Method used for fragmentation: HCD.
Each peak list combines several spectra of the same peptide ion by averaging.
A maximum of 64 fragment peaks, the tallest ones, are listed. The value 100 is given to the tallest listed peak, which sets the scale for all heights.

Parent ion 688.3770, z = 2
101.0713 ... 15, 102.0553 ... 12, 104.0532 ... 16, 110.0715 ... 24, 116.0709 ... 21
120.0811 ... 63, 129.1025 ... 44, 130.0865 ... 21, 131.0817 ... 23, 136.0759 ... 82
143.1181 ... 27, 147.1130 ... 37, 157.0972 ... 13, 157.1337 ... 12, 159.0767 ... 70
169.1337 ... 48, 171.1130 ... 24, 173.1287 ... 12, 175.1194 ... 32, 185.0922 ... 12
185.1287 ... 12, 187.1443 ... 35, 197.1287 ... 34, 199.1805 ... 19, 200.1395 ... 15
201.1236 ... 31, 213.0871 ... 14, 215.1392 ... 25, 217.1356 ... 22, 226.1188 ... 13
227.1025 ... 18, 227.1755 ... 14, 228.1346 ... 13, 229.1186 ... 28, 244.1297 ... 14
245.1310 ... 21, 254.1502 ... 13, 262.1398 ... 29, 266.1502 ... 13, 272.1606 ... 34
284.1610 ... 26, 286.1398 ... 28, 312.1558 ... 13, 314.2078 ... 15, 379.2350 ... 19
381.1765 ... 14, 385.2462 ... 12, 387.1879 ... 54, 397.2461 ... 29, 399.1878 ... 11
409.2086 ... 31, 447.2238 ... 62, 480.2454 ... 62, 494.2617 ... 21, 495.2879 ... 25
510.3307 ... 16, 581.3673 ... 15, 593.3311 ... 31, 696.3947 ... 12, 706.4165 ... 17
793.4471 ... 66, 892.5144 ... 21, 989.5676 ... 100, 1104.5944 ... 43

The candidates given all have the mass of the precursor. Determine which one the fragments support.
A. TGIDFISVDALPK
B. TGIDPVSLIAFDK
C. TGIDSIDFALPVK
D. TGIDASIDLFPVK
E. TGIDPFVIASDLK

B. Match counts for b and y ions: 7 for A, 14 for B, 7 for C, 7 for D and 8 for E.

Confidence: 0.99
Annotation:
- immonium F, 120.0811
- y1-H2O, 129.1025
- y1-NH3, 130.0865
- a2, 131.0817
- internal GI-CO, 143.1181
- y1, 147.1130
- internal IA-CO, 157.1337
- b2, 159.0767
- internal PV-CO, 169.1337
- internal GI, 171.1130
- internal SL-CO, 173.1287
- internal DP-CO, 185.0922
- internal IA, 185.1287
- internal PV, 197.1287
- internal LI-CO, 199.1805
- internal SL, 201.1236
- internal DP, 213.0871
- internal LI, 227.1755
- internal ID, 229.1186
- y2-H2O, 244.1297
- b3-H2O, 254.1502
- y2, 262.1398
- internal PVS-H2O, 266.1502
- b3, 272.1606
- internal PVS, 284.1610
- internal GID, 286.1398
- internal DPV, 312.1558
- internal SLI, 314.2078
- internal SLIA, 385.2462
- b4, 387.1879
- internal PVSL, 397.2461
- internal DPVS, 399.1878
- y3, 409.2086
- internal IAFD, 447.2238
- y4, 480.2454
- y9(2+), 495.2879
- internal PVSLI, 510.3307
- internal PVSLIA, 581.3673
- y5, 593.3311
- y6, 706.4165
- y7, 793.4471
- y8, 892.5144
- y9, 989.5676
- y10, 1104.5944